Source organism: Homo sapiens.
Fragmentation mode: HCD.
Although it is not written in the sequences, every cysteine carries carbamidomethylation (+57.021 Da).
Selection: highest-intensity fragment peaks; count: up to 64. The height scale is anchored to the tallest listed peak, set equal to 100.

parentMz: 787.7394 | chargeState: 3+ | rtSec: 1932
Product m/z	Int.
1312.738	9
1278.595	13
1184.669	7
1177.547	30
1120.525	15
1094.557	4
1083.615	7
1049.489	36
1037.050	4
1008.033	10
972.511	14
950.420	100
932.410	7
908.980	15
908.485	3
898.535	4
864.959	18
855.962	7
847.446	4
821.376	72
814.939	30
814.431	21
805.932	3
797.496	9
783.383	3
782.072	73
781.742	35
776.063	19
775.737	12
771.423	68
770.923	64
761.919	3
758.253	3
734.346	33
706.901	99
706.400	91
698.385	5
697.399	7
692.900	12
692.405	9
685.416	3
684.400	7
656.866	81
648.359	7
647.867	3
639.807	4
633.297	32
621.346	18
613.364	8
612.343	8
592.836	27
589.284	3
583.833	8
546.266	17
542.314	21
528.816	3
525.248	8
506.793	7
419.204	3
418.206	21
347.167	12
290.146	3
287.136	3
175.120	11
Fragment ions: y1+ (175.120), y2+ (290.146), y3+ (347.167), y4+ (418.206), y5+ (546.266), y6+ (633.297), y7+ (734.346), y8+ (821.376), y9+ (950.420), y10+ (1049.489), y10++ (525.248), y11+ (1120.525), y12+ (1177.547), y12++ (589.284), y13+ (1278.595), y13++ (639.807), b6+ (613.364), b7+ (684.400), b8+ (797.496), b9+ (898.535), b10++ (506.793), b11+ (1083.615), b11++ (542.314), b12+ (1184.669), b12++ (592.836), b13++ (621.346), b14+ (1312.738), b14++ (656.866), b15++ (706.400), b16++ (770.923), b17++ (814.431), b18++ (864.959), b19++ (908.485), b20++ (972.511), b21++ (1008.033), y9-H2O+ (932.410), b12-H2O++ (583.833), b13-H2O++ (612.343), b14-H2O++ (647.867), b14-NH3++ (648.359), b15-H2O++ (697.399), b16-H2O++ (761.919), b17-NH3++ (805.932), b18-H2O++ (855.962), precursor-H2O+++ (781.742), precursor-NH3+++ (782.072), int TNA (287.136), b15++ 13C (706.901), b16++ 13C (771.423), b17++ 13C (814.939)
Suggested sequence: KKAEGVALTNATGAVESTSQAGDR [very strong, 99%]
Modified residues: none
Error: +1.4 ppm
Protein: Protein kinase C and casein kinase substrate in neurons protein 1 (PACSIN1, Q9BY11)
Taxon: Homo sapiens
Measured neutral mass: 2360.196 Da